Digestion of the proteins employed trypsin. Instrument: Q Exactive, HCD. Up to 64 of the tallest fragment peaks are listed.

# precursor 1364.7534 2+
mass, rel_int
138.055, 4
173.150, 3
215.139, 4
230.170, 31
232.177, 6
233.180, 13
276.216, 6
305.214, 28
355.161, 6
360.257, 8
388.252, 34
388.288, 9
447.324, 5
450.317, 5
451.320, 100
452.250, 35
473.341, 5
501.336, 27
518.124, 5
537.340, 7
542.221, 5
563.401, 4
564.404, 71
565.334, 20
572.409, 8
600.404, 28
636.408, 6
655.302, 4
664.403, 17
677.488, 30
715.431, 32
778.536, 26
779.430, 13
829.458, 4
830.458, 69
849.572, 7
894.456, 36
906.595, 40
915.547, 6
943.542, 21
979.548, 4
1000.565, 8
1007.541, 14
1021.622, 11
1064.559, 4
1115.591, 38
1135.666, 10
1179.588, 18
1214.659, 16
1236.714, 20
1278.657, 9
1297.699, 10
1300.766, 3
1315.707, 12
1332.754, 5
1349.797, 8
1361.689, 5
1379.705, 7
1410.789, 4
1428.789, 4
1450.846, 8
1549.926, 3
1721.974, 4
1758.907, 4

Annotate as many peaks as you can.
451.320  y1+ +K[TMTpro]
564.404  y2+ +L
677.488  y3+ +I
778.536  y4+ +T
849.572  y5+ +A
906.595  y6+ +G
1021.622  y7+ +D
1135.666  y8+ +N
1236.714  y9+ +T
1349.797  y10+ +I
1450.846  y11+ +T
1549.926  y12+ +V
1721.974  y14+ +GD
452.250  b1+ +[TMTpro]-M[Oxidation]
565.334  b2+ +L
664.403  b3+ +V
779.430  b4+ +D
894.456  b5+ +D
1007.541  b6+ +I
1064.559  b7+ +G
1179.588  b8+ +D
1278.657  b9+ +V
1379.705  b10+ +T
501.336  b2-CH4SO+
600.404  b3-CH4SO+
715.431  b4-CH4SO+
830.458  b5-CH4SO+
943.542  b6-CH4SO+
1000.565  b7-CH4SO+
1115.591  b8-CH4SO+
1214.659  b9-CH4SO+
1315.707  b10-CH4SO+
1361.689  b10-H2O+
1428.789  b11-CH4SO+
1758.907  b14-CH4SO+
537.340  a2+
636.408  a3+
979.548  a6+
1332.754  precursor-CH4SO++
215.139  int. TI
305.214  tag ion

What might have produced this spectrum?
[TMTpro]-M[Oxidation]LVDDIGDVTITNDGATILK[TMTpro]
P(correct): 99%

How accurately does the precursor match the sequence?
Error in ppm: +2.2 (calculated m/z 1364.7503).

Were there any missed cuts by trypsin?
None.

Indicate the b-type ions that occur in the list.
b1, b2, b3, b4, b5, b6, b7, b8, b9 and b10.